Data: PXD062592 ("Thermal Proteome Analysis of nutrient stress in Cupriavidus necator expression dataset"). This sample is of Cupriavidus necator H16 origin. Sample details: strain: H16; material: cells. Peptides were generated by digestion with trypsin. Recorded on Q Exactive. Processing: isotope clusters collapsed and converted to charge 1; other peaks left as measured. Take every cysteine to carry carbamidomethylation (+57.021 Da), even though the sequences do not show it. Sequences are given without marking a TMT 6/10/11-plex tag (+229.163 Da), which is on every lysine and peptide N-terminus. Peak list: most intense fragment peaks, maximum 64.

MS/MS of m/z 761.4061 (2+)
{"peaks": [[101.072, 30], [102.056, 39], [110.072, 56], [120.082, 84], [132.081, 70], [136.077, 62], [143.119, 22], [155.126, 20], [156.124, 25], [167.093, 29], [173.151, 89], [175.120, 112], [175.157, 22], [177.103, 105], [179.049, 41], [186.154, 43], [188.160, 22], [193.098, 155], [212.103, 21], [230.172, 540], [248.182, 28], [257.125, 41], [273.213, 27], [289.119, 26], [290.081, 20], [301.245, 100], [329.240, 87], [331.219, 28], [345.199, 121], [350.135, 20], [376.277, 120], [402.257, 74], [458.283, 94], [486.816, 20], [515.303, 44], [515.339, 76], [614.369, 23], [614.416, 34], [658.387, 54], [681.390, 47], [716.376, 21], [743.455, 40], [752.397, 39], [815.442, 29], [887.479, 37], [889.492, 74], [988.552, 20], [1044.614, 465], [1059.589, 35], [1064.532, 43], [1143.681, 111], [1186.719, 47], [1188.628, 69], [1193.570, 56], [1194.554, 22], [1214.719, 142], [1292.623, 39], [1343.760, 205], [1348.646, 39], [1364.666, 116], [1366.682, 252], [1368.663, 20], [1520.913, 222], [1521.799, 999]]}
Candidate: VEGGKDVAEC (prob. 0.99)
PTMs: only the fixed ones
Monoisotopic mass: 1520.7910 Da
Share of listed intensity explained: 53%
Bonds covered: 7 of 9
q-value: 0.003
Organism: Cupriavidus necator
Peak annotations: 102.056 -> imm. E, 179.049 -> y1, 230.172 -> whole tag, 290.081 -> y2-18, 301.245 -> a1, 329.240 -> b1, 458.283 -> b2, 515.303 -> b3, 752.397 -> parent-18^2, 1044.614 -> b6, 1064.532 -> y8, 1143.681 -> b7, 1186.719 -> a8, 1193.570 -> y9, 1214.719 -> b8, 1343.760 -> b9, 1521.799 -> parent